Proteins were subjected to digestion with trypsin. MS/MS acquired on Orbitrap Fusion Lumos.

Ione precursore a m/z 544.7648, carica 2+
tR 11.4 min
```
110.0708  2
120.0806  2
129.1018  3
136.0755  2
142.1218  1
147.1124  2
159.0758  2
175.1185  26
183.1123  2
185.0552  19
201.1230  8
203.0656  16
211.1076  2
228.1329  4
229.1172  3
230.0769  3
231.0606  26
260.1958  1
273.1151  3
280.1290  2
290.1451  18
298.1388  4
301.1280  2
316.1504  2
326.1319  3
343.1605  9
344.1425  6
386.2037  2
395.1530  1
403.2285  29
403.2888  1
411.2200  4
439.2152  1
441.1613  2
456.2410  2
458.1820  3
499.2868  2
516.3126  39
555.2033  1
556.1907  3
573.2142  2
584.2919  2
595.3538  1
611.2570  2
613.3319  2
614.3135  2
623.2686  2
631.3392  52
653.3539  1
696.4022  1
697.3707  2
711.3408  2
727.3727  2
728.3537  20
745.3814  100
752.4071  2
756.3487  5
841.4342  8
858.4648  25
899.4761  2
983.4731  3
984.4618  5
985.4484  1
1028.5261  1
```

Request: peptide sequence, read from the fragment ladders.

Charge 2+ and m/z 544.7648 put the neutral mass of the precursor at 1087.515 Da.

y series read C-terminus first; origin at water plus a proton (19.018):
y1 175.1185: +156.1007 = R
y2 290.1451: +115.0266 = D
y3 403.2285: +113.0834 = L/I
y4 516.3126: +113.0841 = L/I
y5 631.3392: +115.0266 = D
y6 745.3814: +114.0422 = N
y7 858.4648: +113.0834 = L/I
The last y ion falls 230.06 short of MH+, which corresponds to maybe D + D

The b ladder begins at 1.007 (a proton) and is read from the N-terminus:
b2 231.0606: +230.0533 = maybe D + D
b3 344.1425: +113.0819 = L/I
b4 458.1820: +114.0395 = N
b5 573.2142: +115.0322 = D

That gives (230.0533 Da)LNDLLDR; these steps do not settle the rest. Mass does not tell L from I, so L stands for either.

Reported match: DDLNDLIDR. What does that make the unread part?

DD weighs 230.054, for the gap of 230.0533.
Whole peptide: calculated 1087.515 Da, measured 1087.515.

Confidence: almost certain
Identified fragments:
y1: 175.1185
internal DL-28: 201.1230
a2: 203.0656
internal LN: 228.1329
internal DL: 229.1172
internal ND: 230.0769
b2: 231.0606
y2-17: 273.1151
y2: 290.1451
a3: 316.1504
b3-18: 326.1319
internal DLN: 343.1605
b3: 344.1425
y3-17: 386.2037
y3: 403.2285
b4-17: 441.1613
internal LNDL: 456.2410
b4: 458.1820
y4-17: 499.2868
y4: 516.3126
b5-18: 555.2033
b5-17: 556.1907
b5: 573.2142
y5-18: 613.3319
y5-17: 614.3135
y5: 631.3392
y6-18: 727.3727
y6-17: 728.3537
y6: 745.3814
y7-17: 841.4342
y7: 858.4648